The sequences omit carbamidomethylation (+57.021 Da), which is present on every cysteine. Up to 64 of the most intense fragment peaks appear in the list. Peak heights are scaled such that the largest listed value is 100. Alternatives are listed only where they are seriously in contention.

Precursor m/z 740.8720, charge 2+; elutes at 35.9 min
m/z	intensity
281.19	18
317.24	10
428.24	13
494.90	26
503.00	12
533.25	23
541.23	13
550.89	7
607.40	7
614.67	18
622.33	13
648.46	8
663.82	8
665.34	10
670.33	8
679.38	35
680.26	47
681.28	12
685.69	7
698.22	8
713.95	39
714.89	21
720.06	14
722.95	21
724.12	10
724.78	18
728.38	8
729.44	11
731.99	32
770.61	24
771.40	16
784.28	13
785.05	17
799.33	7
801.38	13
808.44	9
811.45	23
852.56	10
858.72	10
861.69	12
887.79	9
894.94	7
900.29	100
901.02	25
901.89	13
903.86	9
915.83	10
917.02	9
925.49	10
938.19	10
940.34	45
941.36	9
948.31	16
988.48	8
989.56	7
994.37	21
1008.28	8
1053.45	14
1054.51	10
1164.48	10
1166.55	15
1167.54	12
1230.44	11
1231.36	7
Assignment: NAELLEMFN[Deamidated]TGLK
Estimated probability: 95%
Molecular formula: C65H105N15O22S
Theoretical neutral mass: 1479.7279 Da
Intensity explained: 34%
Backbone bonds with an ion: 8 of 12
Source protein: Glutamine ABC transporter substrate-binding protein (B2M23_07330, A0AAC9QTI4)
Residues: 228-240
Protein's organism: Eubacterium limosum
Interpreted peaks: 317.24 [y3], 428.24 [b4], 533.25 [y5], 541.23 [b5], 648.46 [y11^2+], 670.33 [b6], 680.26 [y6], 681.28 [y6 isotope], 731.99 [p-H2O^2+], 784.28 [b7-NH3], 801.38 [b7], 811.45 [y7], 940.34 [y8], 941.36 [y8 isotope], 948.31 [b8], 1053.45 [y9], 1054.51 [y9 isotope], 1164.48 [b10], 1166.55 [y10], 1167.54 [y10 isotope]

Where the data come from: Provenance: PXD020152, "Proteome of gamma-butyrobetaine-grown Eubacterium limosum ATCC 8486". Sample from Eubacterium limosum. Sample conditions: strain: ATCC 8486; genome: CP019962.1; material: cells; treatment: gamma-butyrobetaine as growth substrate; dose: 50 mM; medium: defined anaerobic low salt medium. The digestion used trypsin. Acquisition instrument: Orbitrap Fusion. Fragment tolerance: 0.5 m/z.